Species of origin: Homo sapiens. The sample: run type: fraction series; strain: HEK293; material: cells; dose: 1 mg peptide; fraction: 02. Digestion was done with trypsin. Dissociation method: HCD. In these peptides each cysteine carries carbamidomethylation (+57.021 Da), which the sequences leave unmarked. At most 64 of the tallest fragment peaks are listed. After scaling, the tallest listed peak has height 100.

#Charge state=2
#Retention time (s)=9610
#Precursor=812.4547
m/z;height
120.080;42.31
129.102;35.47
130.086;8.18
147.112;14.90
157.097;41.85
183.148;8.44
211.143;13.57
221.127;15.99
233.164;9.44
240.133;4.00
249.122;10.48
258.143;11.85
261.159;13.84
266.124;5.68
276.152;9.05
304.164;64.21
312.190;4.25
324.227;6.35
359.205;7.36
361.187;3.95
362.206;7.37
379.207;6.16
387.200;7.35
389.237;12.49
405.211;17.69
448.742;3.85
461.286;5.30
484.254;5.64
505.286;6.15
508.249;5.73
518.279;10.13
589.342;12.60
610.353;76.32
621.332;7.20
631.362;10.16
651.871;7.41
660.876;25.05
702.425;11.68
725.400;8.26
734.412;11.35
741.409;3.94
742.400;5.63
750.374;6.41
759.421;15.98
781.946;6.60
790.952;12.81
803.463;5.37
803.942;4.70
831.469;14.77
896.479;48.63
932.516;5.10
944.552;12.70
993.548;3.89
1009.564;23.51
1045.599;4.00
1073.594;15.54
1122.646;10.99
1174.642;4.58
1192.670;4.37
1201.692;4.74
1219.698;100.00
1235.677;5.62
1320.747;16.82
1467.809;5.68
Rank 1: [+43.0058]-IFTPLLHQIELEK
ID confidence: confident
Elemental formula: C76H122N18O21
Monoisotopic mass: 1622.9032 Da
Precursor error: -5.1 ppm
Matched intensity: 84%
Cleavages seen: 12 of 12
Neutral mass: 1622.895 Da
Residues whose order the peaks leave open: none
Peaks accounted for: 1219.698 (y10), 610.353 (y10^2), 304.164 (b2), 896.479 (y7), 120.080 (immonium F), 157.097 (b1), 129.102 (a1), 660.876 (y11^2), 1009.564 (y8), 405.211 (b3), 1320.747 (y11), 221.127 (FT-CO internal), 759.421 (y6), 147.112 (y1), 211.143 (PL internal), 589.342 (PLLHQ internal), 389.237 (y3), 258.143 (y2-H2O), 702.425 (PLLHQI internal), 734.412 (y12^2), 1122.646 (y9), 249.122 (FT internal), 631.362 (y5), 518.279 (y4), 276.152 (y2), 183.148 (PL-CO internal), 725.400 (y12-H2O^2), 130.086 (y1-NH3), 651.871 (y11-H2O^2), 387.200 (b3-H2O), 324.227 (PLL internal), 379.207 (LHQ internal), 505.286 (y8^2), 508.249 (HQIE internal), 1467.809 (y12), 266.124 (HQ internal), 484.254 (b4-H2O), 742.400 (y6-NH3), 1235.677 (b10), 461.286 (PLLH internal), 1201.692 (y10-H2O), 803.942 (precursor-NH3^2), 312.190 (TPL internal), 741.409 (y6-H2O), 993.548 (b8), 448.742 (y7^2)